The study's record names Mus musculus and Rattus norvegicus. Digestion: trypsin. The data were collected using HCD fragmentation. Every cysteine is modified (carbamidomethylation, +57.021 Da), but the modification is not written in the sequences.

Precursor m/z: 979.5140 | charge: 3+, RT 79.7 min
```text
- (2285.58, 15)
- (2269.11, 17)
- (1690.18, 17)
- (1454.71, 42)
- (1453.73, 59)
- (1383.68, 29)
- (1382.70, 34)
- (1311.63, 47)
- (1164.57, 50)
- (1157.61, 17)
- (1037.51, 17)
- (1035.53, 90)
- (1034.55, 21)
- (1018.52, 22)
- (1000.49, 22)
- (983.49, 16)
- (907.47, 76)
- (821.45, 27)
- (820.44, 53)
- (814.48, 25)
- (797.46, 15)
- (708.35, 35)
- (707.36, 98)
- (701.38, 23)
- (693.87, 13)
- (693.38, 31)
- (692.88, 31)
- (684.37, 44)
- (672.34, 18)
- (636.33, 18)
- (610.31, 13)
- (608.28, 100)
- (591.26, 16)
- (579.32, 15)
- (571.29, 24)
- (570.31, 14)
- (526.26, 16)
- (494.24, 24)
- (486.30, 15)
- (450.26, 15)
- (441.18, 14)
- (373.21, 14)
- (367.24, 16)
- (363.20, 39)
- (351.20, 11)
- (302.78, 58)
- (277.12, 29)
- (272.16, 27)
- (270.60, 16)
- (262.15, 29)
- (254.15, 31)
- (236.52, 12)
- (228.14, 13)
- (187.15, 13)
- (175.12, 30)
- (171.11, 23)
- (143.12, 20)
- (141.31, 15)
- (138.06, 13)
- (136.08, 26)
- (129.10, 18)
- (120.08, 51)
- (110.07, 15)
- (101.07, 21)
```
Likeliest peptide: VATLTSQLSANANLVAAFEQSLVNMTSR
ID confidence: near certain, 99%
Alternatives: none
Mass error: +4.4 ppm | Intensity explained: 59% | Bonds covered: 20 of 27 | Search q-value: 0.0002 | Observed mass: 2935.520 Da | Residues whose order the peaks leave open: V1-A2, L4-T5, S6-Q7, A10-A12, N13-V15
Peak annotations:
m/z 175.12: y1
m/z 262.15: y2
m/z 363.20: y3
m/z 494.24: y4
m/z 608.28: y5
m/z 707.36: y6
m/z 820.44: y7
m/z 907.47: y8
m/z 1035.53: y9
m/z 1164.57: y10
m/z 1311.63: y11
m/z 1382.70: y12
m/z 1453.73: y13
m/z 1018.52: y19++
m/z 171.11: b2
m/z 272.16: b3
m/z 486.30: b5
m/z 701.38: b7
m/z 814.48: b8
m/z 1157.61: b12
m/z 591.26: y5-NH3
m/z 254.15: b3-H2O
m/z 367.24: b4-H2O
m/z 143.12: a2
m/z 228.14: NL internal
m/z 277.12: FE internal
m/z 101.07: Imm-Q
m/z 120.08: Imm-F